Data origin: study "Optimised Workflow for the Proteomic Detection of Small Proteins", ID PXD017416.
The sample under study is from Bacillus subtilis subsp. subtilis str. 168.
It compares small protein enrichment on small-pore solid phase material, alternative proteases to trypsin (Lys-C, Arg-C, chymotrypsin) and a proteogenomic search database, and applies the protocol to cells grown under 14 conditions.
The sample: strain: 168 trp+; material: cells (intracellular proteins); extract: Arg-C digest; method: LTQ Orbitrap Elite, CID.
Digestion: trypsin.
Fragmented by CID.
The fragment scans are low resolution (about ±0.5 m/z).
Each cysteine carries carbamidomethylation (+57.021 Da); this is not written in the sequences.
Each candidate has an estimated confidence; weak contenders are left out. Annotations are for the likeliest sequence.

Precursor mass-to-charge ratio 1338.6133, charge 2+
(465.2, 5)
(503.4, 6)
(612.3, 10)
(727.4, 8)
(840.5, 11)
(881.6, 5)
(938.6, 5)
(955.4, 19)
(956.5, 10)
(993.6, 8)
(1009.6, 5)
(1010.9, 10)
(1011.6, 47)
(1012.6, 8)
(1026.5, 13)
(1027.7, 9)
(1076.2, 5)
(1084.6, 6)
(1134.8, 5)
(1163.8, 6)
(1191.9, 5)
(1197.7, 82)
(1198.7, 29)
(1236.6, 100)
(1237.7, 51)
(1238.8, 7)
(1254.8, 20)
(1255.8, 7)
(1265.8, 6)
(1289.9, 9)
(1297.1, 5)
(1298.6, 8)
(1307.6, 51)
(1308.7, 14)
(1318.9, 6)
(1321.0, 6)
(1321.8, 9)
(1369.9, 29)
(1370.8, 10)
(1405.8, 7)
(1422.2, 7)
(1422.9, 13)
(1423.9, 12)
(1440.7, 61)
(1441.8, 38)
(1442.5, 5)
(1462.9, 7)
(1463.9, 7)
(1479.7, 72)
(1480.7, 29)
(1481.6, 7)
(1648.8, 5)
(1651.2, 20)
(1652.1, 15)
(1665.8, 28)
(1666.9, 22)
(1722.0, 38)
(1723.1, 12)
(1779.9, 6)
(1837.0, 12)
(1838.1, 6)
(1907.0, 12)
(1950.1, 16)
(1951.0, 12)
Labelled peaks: y4 = 465.2, y5 = 612.3, y6 = 727.4, y7 = 840.5, b7-NH3 = 881.6, y8-NH3 = 938.6, y8 = 955.4, y8 13C = 956.5, b8-H2O = 993.6, b8 = 1011.6, b8 13C = 1012.6, y9 = 1026.5, y9 13C = 1027.7, b9 = 1197.7, b9 13C = 1198.7, y11 = 1236.6, y11 13C = 1237.7, b10 = 1254.8, b10 13C = 1255.8, b22(2+) = 1265.8, y12 = 1307.6, y12 13C = 1308.7, b11 = 1369.9, b11 13C = 1370.8, y13-NH3 = 1405.8, y13 or b12-H2O = 1422.9, b12 = 1440.7, b12 13C = 1441.8, y14-NH3 = 1462.9, y14-NH3 13C = 1463.9, y14 = 1479.7, y14 13C = 1480.7, y15-NH3 = 1648.8, y15 = 1665.8, y15 13C = 1666.9, b15 = 1722.0, b15 13C = 1723.1, b16 = 1837.0, b16 13C = 1838.1, y17 = 1907.0, b17 = 1950.1, b17 13C = 1951.0
Candidates:
  SYYNLEKLWGDAPLADLDFGM(ox)NQ [near certain, 99%]
Bond coverage: 13 of 22 | Source protein: Ribosomal silencing factor RsfS (rsfS, P54457) | Protein positions: 96-118 | Organism: Bacillus subtilis | Residues the ladder does not order: S1-E6, K7-L8, P13-L14, G20-N22